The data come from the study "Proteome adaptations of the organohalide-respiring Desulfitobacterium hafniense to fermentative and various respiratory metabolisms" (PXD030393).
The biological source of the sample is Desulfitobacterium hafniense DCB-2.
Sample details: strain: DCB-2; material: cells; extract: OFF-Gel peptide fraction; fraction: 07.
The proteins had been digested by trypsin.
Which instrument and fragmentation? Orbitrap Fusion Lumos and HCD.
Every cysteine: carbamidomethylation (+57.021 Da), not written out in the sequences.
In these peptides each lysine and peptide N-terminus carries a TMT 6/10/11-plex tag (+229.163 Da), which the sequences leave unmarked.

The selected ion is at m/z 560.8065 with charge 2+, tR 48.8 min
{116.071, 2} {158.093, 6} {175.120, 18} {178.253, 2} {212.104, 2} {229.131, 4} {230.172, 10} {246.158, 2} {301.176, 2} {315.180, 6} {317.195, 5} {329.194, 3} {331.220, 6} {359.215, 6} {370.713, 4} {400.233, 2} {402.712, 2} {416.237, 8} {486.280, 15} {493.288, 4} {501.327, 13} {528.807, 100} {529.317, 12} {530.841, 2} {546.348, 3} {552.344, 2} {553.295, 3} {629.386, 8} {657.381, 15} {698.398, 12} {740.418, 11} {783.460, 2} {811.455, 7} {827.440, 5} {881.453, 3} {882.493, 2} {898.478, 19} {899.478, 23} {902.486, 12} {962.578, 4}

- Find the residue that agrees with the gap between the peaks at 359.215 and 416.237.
  That is a gap of 57.022, so it matches glycine (G) (residue mass 57.021).

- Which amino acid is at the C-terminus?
  Arginine, R.

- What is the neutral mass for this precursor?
  In daltons, 1119.598, from (m/z − 1.00728) × 2.

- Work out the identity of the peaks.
  * 158.093 = y1-NH3
* 175.120 = y1
* 229.131 = y2-NH3
* 230.172 = whole tag
* 246.158 = y2
* 317.195 = y3
* 331.220 = a1
* 359.215 = b1
* 400.233 = y4-CH4SO
* 416.237 = b2
* 501.327 = a3
* 528.807 = prec-CH4SO²⁺
* 529.317 = b3
* 629.386 = a4
* 657.381 = b4
* 698.398 = y7-CH4SO
* 740.418 = b5-CH4SO
* 811.455 = b6-CH4SO
* 882.493 = b7-CH4SO

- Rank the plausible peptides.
    EGIQM[Oxidation]AAR, 99%

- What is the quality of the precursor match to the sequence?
  Taking 560.8027 as the calculated m/z, the error equals +6.7 ppm.

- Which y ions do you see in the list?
  y1, y2 and y3.

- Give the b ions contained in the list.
  b1, b2, b3 and b4.

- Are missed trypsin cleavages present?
  No site was missed.